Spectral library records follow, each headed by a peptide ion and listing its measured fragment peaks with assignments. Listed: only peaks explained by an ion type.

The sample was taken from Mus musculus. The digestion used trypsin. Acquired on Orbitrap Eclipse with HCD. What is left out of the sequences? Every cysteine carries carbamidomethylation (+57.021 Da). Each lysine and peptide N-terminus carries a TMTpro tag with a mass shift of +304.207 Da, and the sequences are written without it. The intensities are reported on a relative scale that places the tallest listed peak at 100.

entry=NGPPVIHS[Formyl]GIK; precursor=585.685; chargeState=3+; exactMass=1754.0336
mz | Int. | Ion
110.071 | 49 | imm. H
223.155 | 3 | int(IH-CO)
225.098 | 3 | int(HS[Formyl]-CO)
251.150 | 6 | int(IH)
253.093 | 6 | int(HS[Formyl])
305.214 | 10 | intact tag
391.262 | 2 | a1
419.257 | 17 | b1
423.198 | 4 | int(IHS[Formyl]G)
437.259 | 21 | y5++
451.319 | 36 | y1
476.278 | 100 | b2
493.801 | 3 | y6++
510.301 | 5 | b7++
564.403 | 7 | y2
567.814 | 2 | b8++
573.329 | 13 | b3
621.425 | 23 | y3
640.387 | 2 | y9++
640.889 | 3 | y9++ isotope
718.441 | 15 | y4-H2O
736.451 | 33 | y4
741.457 | 24 | a5
752.426 | 4 | b5-NH3
769.452 | 58 | b5
854.541 | 4 | a6
873.510 | 22 | y5
882.536 | 27 | b6
986.593 | 6 | y6
END
Probability correct: 0.90

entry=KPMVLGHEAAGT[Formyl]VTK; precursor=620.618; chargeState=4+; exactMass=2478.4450
mz | Int. | Ion
110.071 | 40 | imm. H
167.092 | 7 | int(GH-CO)
195.087 | 3 | int(GH)
267.108 | 3 | int(HE)
305.214 | 8 | intact tag
324.130 | 3 | int(GHE)
369.261 | 16 | b1++
451.319 | 25 | y1
457.952 | 24 | b7+++
483.308 | 18 | b3++
500.966 | 43 | b8+++
524.645 | 23 | b9+++
532.842 | 31 | b4++
548.324 | 7 | b10+++
552.367 | 25 | y2
567.331 | 2 | b11+++
589.384 | 26 | b5++
617.895 | 100 | b6++
651.435 | 6 | y3
686.424 | 8 | b7++
737.517 | 4 | b1
750.944 | 4 | b8++
762.466 | 6 | y4-H2O
837.499 | 17 | y5
908.535 | 12 | y6
979.573 | 8 | y7
END
Probability correct: 0.90

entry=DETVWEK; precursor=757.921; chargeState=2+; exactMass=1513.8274
mz | Int. | Ion
159.091 | 6 | imm. W
305.214 | 25 | intact tag
420.241 | 60 | b1
451.320 | 66 | y1
521.288 | 14 | a2
549.283 | 42 | b2
562.351 | 6 | y2-H2O
580.362 | 44 | y2
622.336 | 16 | a3
632.321 | 15 | b3-H2O
650.331 | 95 | b3
721.405 | 35 | a4
731.389 | 16 | b4-H2O
748.916 | 4 | parent-H2O++
749.399 | 100 | b4
766.441 | 77 | y3
865.509 | 15 | y4
907.483 | 14 | a5
935.476 | 29 | b5
966.557 | 10 | y5
1036.522 | 5 | a6
1064.520 | 34 | b6
1077.592 | 4 | y6-H2O
1095.599 | 13 | y6
END
Probability correct: 0.99